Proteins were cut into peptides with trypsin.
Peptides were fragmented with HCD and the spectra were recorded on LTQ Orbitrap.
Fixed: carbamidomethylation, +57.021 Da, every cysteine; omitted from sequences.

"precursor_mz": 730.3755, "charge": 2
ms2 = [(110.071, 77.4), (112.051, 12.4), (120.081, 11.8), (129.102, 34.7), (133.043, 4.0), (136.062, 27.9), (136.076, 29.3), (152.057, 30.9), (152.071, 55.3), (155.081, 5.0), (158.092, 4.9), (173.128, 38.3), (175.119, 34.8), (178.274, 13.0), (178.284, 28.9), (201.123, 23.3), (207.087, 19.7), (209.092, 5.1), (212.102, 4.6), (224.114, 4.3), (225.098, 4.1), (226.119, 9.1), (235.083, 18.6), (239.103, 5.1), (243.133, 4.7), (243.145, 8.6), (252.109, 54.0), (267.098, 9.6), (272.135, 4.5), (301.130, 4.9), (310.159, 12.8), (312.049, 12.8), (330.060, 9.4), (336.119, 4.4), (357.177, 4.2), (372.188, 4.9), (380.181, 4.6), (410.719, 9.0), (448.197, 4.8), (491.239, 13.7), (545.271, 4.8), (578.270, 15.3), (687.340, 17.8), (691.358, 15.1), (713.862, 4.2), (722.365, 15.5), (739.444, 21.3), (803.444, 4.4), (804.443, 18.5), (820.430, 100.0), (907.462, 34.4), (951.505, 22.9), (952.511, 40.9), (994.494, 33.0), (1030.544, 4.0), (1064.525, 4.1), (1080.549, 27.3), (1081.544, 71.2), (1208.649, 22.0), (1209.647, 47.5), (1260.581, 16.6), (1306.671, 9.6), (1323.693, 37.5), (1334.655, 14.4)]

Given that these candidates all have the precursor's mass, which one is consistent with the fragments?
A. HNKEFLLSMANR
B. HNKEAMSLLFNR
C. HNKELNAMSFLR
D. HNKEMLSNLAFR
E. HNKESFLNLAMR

Answer A: HNKEFLLSMANR. Matched b and y ions stand at 9 for A, 5 for B, 5 for C, 5 for D and 5 for E.

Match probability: 0.99
Peak labels:
* 110.071 = H immonium
* 120.081 = F immonium
* 158.092 = y1-NH3+
* 175.119 = y1+
* 224.114 = a2+
* 235.083 = b2-NH3+
* 252.109 = b2+
* 272.135 = y2-NH3+
* 372.188 = internal-NKE
* 491.239 = y4+
* 578.270 = y5+
* 691.358 = y6+
* 804.443 = y7+
* 951.505 = y8+
* 1080.549 = y9+
* 1208.649 = y10+